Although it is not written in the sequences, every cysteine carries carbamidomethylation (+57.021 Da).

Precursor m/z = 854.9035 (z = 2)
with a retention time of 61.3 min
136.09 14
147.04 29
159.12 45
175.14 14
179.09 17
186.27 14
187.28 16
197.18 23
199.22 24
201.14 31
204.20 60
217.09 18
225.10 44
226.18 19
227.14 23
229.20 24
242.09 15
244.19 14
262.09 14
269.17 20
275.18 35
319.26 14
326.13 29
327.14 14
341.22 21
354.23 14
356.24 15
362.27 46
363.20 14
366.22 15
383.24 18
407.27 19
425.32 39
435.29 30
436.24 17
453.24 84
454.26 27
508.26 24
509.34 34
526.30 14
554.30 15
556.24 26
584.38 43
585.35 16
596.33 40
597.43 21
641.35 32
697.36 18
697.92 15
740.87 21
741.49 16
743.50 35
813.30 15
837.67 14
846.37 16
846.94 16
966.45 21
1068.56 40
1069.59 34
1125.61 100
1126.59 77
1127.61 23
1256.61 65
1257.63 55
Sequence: DISHMGPLDFSFSAGK (confidence 0.99)
Elemental formula: C76H113N19O24S | Calculated mass: 1707.7927 Da | Mass error: -0.1 ppm | Intensity explained: 60% | Protein match: Zinc finger and SCAN domain-containing protein 10 (Zscan10, Q3URR7) | Protein's organism: Mus musculus | Order not fixed by the main ion series: D1-I2, P7-D9
Assigned peaks:
y1	147.04
a2	201.14
y2	204.20
b2	229.20
y3	275.18
y4	362.27
y4 iso1	363.20
b4-H2O	435.29
b4	453.24
b4 iso1	454.26
y5	509.34
a5	556.24
b5	584.38
b5 iso1	585.35
y6	596.33
y6 iso1	597.43
b6	641.35
y13 2+	697.36
y14 2+	740.87
y7	743.50
b9	966.45
y10	1068.56
y10 iso1	1069.59
y11	1125.61
y11 iso1	1126.59
y12	1256.61
y12 iso1	1257.63

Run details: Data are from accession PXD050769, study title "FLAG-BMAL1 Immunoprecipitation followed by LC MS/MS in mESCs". The origin of the sample is Mus musculus. The enzyme used for digestion was trypsin. The instrument was LTQ Orbitrap, and the fragmentation method was HCD. Fragment masses are of low resolution, good to about 0.5 m/z.